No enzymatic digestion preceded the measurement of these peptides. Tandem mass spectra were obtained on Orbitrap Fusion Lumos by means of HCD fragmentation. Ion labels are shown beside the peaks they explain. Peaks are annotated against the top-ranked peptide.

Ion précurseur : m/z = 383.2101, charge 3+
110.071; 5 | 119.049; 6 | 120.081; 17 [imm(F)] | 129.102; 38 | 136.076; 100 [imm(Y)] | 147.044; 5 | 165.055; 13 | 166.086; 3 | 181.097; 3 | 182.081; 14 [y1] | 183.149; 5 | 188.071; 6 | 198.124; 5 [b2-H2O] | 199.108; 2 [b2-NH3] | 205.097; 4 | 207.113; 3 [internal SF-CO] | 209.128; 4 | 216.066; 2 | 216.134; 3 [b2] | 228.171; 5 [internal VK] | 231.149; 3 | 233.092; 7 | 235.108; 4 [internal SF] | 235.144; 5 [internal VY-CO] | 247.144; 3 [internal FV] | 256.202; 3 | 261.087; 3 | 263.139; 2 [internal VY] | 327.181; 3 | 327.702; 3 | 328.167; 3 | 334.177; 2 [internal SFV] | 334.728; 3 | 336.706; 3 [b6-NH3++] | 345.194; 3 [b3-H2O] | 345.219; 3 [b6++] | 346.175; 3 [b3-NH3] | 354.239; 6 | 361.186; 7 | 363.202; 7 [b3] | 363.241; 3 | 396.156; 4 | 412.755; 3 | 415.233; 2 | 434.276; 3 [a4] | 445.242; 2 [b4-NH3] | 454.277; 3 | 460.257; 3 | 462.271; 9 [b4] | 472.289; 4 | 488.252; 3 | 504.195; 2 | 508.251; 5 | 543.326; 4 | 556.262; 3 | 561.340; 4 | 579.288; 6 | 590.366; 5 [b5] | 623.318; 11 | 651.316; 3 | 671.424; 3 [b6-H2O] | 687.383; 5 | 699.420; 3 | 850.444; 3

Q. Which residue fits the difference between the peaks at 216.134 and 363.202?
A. A gap of 147.068 fits phenylalanine (F), residue mass 147.068.

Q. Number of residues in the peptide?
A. Its length is 9 residues.

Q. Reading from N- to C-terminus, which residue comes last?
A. Tyrosine, written Y.

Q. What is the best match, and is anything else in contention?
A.
1. KSFVKVYNY [99%]

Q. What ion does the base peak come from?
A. The peak at m/z 136.076 comes from imm(Y), that is, the immonium ion of tyrosine.

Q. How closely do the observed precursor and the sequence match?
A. That is an error of +1.0 ppm, since the calculated m/z is 383.2097.

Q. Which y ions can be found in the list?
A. y1.

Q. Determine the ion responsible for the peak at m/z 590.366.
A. At m/z 590.366 the ion is b5, which denotes the first 5 residues (KSFVK), charge 1+.